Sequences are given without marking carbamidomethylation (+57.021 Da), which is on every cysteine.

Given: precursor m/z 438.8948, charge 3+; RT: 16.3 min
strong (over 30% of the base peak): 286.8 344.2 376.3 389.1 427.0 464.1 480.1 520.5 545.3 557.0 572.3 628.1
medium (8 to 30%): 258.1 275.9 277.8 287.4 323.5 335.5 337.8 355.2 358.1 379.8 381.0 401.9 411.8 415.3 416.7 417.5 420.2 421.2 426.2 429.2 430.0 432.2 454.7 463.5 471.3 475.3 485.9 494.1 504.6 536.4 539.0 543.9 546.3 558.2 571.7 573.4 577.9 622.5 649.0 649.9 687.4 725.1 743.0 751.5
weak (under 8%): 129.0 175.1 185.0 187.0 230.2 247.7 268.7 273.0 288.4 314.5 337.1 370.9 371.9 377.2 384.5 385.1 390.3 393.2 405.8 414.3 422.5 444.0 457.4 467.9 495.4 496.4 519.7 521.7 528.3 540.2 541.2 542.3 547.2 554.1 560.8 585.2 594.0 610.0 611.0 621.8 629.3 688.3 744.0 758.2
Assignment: CDLPAADPVKTK
Confidence in the match: 99%
Alternative assignments: none in contention
Modifications: only the fixed ones; Elemental formula: C56H95N15O19S; Theoretical neutral mass: 1313.6649 Da; Precursor error: -1.8 ppm; Taxon: Akkermansia muciniphila; Measured neutral mass: 1313.663 Da
Ions assigned: [(376.3, "y3"), (475.3, "y4"), (572.3, "y5"), (286.8, "y5^2"), (687.4, "y6"), (344.2, "y6^2"), (758.2, "y7"), (379.8, "y7^2"), (415.3, "y8^2"), (464.1, "y9^2"), (520.5, "y10^2"), (577.9, "y11^2"), (275.9, "b2"), (389.1, "b3"), (557.0, "b5"), (628.1, "b6"), (377.2, "y3+i"), (390.3, "b3+i"), (558.2, "b5+i"), (573.4, "y5+i"), (688.3, "y6+i")]

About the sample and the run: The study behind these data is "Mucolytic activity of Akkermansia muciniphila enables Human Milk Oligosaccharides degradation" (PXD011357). Sample: Akkermansia muciniphila ATCC BAA-835. Experimental condition: strain: Muc T (ATCC BAA-835); material: cells; genotype: wild type; medium: basal medium with 0.5% purified mucin; time: 15 h. The sample was digested using trypsin. For these measurements the instrument was LTQ Orbitrap and fragmentation was done by CID. Fragments were measured at unit resolution, so match them within 0.5 m/z.